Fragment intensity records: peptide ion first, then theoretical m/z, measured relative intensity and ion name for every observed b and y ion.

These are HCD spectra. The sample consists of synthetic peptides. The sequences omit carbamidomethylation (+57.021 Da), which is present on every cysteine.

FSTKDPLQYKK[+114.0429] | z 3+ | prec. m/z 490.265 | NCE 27
235.108 17 b2
261.156 2 y1
276.661 2 y3 2+
290.142 3 b5 2+
338.669 14 b6 2+
340.690 2 y4 2+
389.251 19 y2
395.211 2 b7 2+
445.758 11 y6 2+
459.240 7 b8 2+
464.250 4 b4
503.272 2 y7 2+
552.314 62 y3
567.319 17 y8 2+
579.277 23 b5
604.819 3 b10 2+
617.843 63 y9 2+
661.359 100 y10 2+
676.330 36 b6
680.373 55 y4
789.414 22 b7
793.457 4 y5
890.509 28 y6
917.473 4 b8
1005.536 17 y7
1133.631 1 y8

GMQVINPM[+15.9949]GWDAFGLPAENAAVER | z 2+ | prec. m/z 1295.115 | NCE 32
175.119 8 y1
189.069 5 b2
304.162 9 y2
317.128 49 b3
403.230 5 y3
416.196 35 b4
474.267 6 y4
529.280 9 b5
545.304 6 y5
643.323 2 b6
659.347 9 y6
788.390 4 y7
859.427 2 y8
956.480 100 y9
973.957 15 y18 2+
1069.564 7 y10
1126.585 32 y11
1273.654 15 y12
1344.691 15 y13
1459.718 14 y14
1702.818 3 y16
1946.906 2 y18

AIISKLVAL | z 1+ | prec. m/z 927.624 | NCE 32
185.128 25 b2
298.213 28 b3
385.245 34 b4
513.340 27 b5
543.386 10 y5
626.424 100 b6
630.419 7 y6
725.492 61 b7
743.503 5 y7
796.529 26 b8

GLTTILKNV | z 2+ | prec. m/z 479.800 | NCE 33
118.086 17 y1
171.113 79 b2
232.129 44 y2
272.160 30 b3
293.700 4 y5 2+
360.224 100 y3
373.208 10 b4
394.747 3 y7 2+
421.261 5 b8 2+
473.308 75 y4
486.292 7 b5
586.392 35 y5
599.376 3 b6
687.440 22 y6
788.488 14 y7
841.514 6 b8

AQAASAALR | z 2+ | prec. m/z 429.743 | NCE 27
175.119 3 y1
200.103 44 b2
271.140 14 b3
288.203 2 y2
342.177 2 b4
359.240 4 y3
394.225 2 y8 2+
429.209 6 b5
517.309 22 y5
588.346 30 y6
659.383 100 y7

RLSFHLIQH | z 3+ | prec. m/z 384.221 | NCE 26
156.077 96 y1
255.655 3 y4 2+
270.192 2 b2
284.135 13 y2
321.180 100 b5 2+
324.185 24 y5 2+
357.224 13 b3
377.722 66 b6 2+
397.219 30 y3
397.719 1 y6 2+
434.264 22 b7 2+
441.235 1 y7 2+
497.777 2 y8 2+
498.293 24 b8 2+
504.293 90 b4
510.303 39 y4
641.352 31 b5
647.362 3 y5
754.436 5 b6
867.520 4 b7

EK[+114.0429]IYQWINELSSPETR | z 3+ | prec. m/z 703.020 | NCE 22
175.119 1 y1
243.140 4 b3 2+
251.635 4 y4 2+
276.167 4 y2
295.151 2 y5 2+
372.188 3 b2
395.209 2 y7 2+
405.209 2 y3
459.730 2 y8 2+
481.740 15 b6 2+
485.272 5 b3
502.262 27 y4
516.751 10 y9 2+
538.282 13 b7 2+
573.293 7 y10 2+
589.294 33 y5
595.304 10 b8 2+
648.335 3 b4
659.825 40 b9 2+
666.333 5 y11 2+
676.326 100 y6
716.367 13 b10 2+
730.362 2 y12 2+
759.883 5 b11 2+
776.394 15 b5
789.410 39 y7
803.399 3 b12 2+
811.894 2 y13 2+
918.453 17 y8
962.473 32 b6
1032.496 53 y9
1075.557 17 b7
1145.580 3 y10
1189.600 3 b8
1318.643 7 b9

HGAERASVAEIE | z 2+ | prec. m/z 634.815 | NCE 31
148.060 8 y1
195.088 7 b2
261.145 13 y2
266.125 1 b3
390.187 1 y3
404.707 6 b8 2+
440.225 14 b9 2+
461.224 1 y4
504.746 100 b10 2+
551.268 1 b5
561.289 35 b11 2+
709.338 2 b7
808.406 4 b8
874.463 1 y8
879.443 7 b9
1003.505 2 y9
1008.486 33 b10
1074.543 5 y10
1121.570 3 b11
1131.564 16 y11

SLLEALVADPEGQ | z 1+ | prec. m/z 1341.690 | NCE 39
147.076 27 y1
201.123 100 b2
204.098 25 y2
314.207 50 b3
333.140 10 y3
430.193 96 y4
443.250 51 b4
514.287 74 b5
545.220 7 y5
627.371 16 b6

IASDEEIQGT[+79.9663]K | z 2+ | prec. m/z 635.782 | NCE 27
147.113 8 y1
185.128 53 b2
272.160 6 b3
385.148 8 y3
513.207 6 y4
543.721 9 y9 2+
579.240 9 y10 2+
626.291 19 y5
645.273 5 b6
755.333 9 y6
758.357 4 b7
884.376 12 y7
886.415 6 b8
999.403 13 y8
1086.435 100 y9
1157.472 39 y10

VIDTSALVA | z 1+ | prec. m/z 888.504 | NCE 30
189.123 4 y2
213.160 17 b2
302.207 2 y3
328.187 18 b3
429.234 13 b4
516.266 4 b5
587.304 100 b6
700.388 34 b7
799.456 6 b8

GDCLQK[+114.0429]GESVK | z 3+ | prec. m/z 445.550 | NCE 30
147.113 48 y1
173.056 22 b2
246.181 16 y2
333.086 54 b3
333.213 25 y3
381.211 36 y6 2+
445.241 48 y7 2+
446.170 9 b4
462.256 11 y4
501.783 21 y8 2+
519.277 100 y5
574.229 7 b5
581.798 16 y9 2+
761.415 27 y6
889.474 14 y7

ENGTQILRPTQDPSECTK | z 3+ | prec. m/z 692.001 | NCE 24
147.113 3 y1
244.093 9 b2
248.160 2 y2
269.121 1 y4 2+
301.114 3 b3
361.163 11 y6 2+
402.162 3 b4
408.191 2 y3
418.676 3 y7 2+
456.749 1 b8 2+
530.221 2 b5
581.756 12 y10 2+
624.266 2 y5
643.305 6 b6
659.806 64 y11 2+
716.348 100 y12 2+
721.319 38 y6
756.389 2 b7
772.891 81 y13 2+
836.345 10 y7
836.920 49 y14 2+
887.444 12 y15 2+
912.490 2 b8
915.954 40 y16 2+
964.444 3 b17 2+
972.976 3 y17 2+
1065.452 2 y9
1110.590 1 b10
1162.505 11 y10